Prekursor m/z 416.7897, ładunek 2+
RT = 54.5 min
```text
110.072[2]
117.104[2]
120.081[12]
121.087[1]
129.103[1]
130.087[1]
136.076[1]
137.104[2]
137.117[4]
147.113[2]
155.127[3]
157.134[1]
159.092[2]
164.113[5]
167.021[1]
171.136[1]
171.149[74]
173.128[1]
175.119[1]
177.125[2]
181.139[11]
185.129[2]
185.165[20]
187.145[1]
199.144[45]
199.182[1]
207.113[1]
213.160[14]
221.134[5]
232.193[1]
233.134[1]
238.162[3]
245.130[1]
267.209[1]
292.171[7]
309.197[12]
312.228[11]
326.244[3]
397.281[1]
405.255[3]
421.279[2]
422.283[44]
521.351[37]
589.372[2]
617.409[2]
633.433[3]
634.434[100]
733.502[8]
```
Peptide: VVLVLAGR(+6)
P(correct): 0.99
PTMs: a heavy SILAC label on R8
Calculated mass: 831.5638 Da
Precursor error: +1.3 ppm
Matched intensity: 88%
Bond coverage: 7 of 7
Protein: Large ribosomal subunit protein eL27 (RPL27, P61353)
Residues: 10-17
Organism: Homo sapiens
Residues the ladder does not order: none
Fragment assignments: y(6) (634.434); a(2) (171.149); b(2) (199.144); y(4) (422.283); y(5) (521.351); internal VL-CO (185.165); internal VL (213.160); y(3) (309.197); b(3) (312.228); y(1) (181.139); y(7) (733.502); y(3)-NH3 (292.171); y(1)-NH3 (164.113); y(2)-NH3 (221.134); internal LVL (326.244); y(2) (238.162); y(4)-NH3 (405.255); y(6)-NH3 (617.409); internal LA (185.129); internal LVLA (397.281); internal LA-CO (157.134)

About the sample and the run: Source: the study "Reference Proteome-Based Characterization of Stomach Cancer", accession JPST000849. The sample material stems from Homo sapiens. Sample details: strain: SNU-1; material: cells; health: stomach cancer; fraction: fraction 7. Proteins were digested with trypsin. Mass spectrometer: Q Exactive. Fragmentation method: HCD.